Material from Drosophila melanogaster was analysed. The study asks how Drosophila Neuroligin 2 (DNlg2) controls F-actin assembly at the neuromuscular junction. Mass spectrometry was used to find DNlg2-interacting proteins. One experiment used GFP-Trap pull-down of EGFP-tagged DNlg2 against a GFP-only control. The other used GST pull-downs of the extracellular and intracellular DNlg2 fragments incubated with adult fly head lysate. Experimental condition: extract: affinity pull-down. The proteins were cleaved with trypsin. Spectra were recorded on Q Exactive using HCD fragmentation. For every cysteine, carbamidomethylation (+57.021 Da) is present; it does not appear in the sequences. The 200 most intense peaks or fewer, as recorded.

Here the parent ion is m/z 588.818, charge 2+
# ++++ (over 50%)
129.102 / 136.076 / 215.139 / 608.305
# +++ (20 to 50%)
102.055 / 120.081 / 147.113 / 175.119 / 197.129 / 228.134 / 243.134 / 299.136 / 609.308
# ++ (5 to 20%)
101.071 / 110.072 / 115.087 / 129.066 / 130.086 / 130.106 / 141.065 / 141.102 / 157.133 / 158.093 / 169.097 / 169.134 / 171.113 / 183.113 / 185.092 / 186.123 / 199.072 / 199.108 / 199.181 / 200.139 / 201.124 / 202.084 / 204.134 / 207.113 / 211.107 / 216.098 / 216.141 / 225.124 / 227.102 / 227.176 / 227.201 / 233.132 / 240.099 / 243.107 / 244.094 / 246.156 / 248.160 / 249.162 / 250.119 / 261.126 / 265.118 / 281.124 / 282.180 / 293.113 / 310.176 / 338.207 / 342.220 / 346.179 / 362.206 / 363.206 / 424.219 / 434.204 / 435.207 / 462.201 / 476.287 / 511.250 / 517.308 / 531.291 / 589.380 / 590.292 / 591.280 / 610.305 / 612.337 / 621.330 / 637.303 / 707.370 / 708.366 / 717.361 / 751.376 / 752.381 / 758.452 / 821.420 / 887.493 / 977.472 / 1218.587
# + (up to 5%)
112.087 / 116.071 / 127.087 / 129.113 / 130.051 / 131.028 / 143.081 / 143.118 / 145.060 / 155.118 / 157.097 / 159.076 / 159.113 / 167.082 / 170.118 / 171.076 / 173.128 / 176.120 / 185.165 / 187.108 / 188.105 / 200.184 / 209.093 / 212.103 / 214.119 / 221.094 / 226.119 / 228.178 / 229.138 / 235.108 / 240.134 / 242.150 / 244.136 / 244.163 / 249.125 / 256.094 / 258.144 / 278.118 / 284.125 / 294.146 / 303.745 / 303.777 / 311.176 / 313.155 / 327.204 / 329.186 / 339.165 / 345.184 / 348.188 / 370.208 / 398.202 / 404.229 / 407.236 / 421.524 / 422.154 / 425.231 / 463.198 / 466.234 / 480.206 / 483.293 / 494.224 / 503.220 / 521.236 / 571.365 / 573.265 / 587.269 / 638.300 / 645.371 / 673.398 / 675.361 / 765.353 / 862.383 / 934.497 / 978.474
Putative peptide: ELLNVPSNYK
Estimated confidence: confident, 99%
PTMs: none
Elemental formula: C53H85N13O17
Share of listed intensity explained: 39%
Backbone bonds with an ion: 8 of 9
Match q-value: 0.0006
Protein match: Phosphoserine aminotransferase (Psat, Q9VAN0)
Position in protein: 57-66
Taxon: Drosophila melanogaster
Residues the ladder does not order: E1-L2
Annotated peaks: 147.113 (y_1) | 310.176 (y_2) | 424.219 (y_3) | 511.250 (y_4) | 608.305 (y_5) | 707.370 (y_6) | 821.420 (y_7) | 934.497 (y_8) | 243.134 (b_2) | 129.102 (y_1-H2O) | 130.086 (y_1-NH3) | 494.224 (y_4-NH3) | 591.280 (y_5-NH3) | 345.184 (y_6-H2O++) | 225.124 (b_2-H2O) | 338.207 (b_3-H2O) | 102.055 (a_1) | 215.139 (a_2) | 281.124 (internal-PSN-H2O) | 299.136 (internal-PSN) | 327.204 (internal-LNV) | 398.202 (internal-NVPS) | 462.201 (internal-PSNY) | 136.076 (Y immonium) | 216.141 (a_2 isotope) | 244.136 (b_2 isotope) | 311.176 (y_2 isotope) | 609.308 (y_5 isotope)